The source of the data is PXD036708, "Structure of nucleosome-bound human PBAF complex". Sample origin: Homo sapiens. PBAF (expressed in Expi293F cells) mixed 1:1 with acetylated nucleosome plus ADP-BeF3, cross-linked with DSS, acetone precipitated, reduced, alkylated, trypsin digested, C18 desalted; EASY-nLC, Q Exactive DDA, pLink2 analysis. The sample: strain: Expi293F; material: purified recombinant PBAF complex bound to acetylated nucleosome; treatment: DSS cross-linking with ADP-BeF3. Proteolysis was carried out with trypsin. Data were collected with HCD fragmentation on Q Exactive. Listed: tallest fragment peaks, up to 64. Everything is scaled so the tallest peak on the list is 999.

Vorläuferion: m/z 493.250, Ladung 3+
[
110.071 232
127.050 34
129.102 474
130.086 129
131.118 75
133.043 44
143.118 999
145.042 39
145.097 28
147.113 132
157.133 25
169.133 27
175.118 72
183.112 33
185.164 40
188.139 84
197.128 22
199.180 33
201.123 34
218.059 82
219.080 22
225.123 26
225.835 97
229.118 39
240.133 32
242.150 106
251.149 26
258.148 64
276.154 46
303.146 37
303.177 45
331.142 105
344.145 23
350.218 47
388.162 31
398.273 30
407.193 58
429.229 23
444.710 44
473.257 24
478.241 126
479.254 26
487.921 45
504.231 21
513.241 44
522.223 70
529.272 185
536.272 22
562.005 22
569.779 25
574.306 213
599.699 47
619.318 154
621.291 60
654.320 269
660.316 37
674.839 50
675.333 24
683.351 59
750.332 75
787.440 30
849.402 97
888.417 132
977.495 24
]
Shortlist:
#1 [Carbamidomethyl]-LC[Carbamidomethyl]GLKVEVDMEK 85%
#2 other 15%
Modifications: carbamidomethylation on the N-terminus and carbamidomethylation on C2; Chemical formula: C62H108N16O21S2; Backbone bonds with an ion: 11 of 11; Protein: SWI/SNF-related matrix-associated actin-dependent regulator of chromatin subfamily E member 1 (SMARCE1, Q969G3); Organism: Homo sapiens; Neutral mass: 1476.728 Da; Order taken from the database: none
Peak labels: 129.102: y1-H2O, 130.086: y1-NH3, 133.043: imm(C(cam)), 143.118: a1, 147.113: y1, 201.123: int. VE-CO, 218.059: int. C[Carbamidomethyl]G, 229.118: int. VE, 258.148: y2-H2O, 276.154: y2, 303.146: a2, 331.142: b2, 344.145: int. EVD, 388.162: b3, 398.273: int. GLKV, 407.193: y3, 429.229: b7^2+, 522.223: y4, 536.272: b9^2+, 574.306: y10^2+, 621.291: y5, 654.320: y11^2+, 750.332: y6, 849.402: y7, 977.495: y8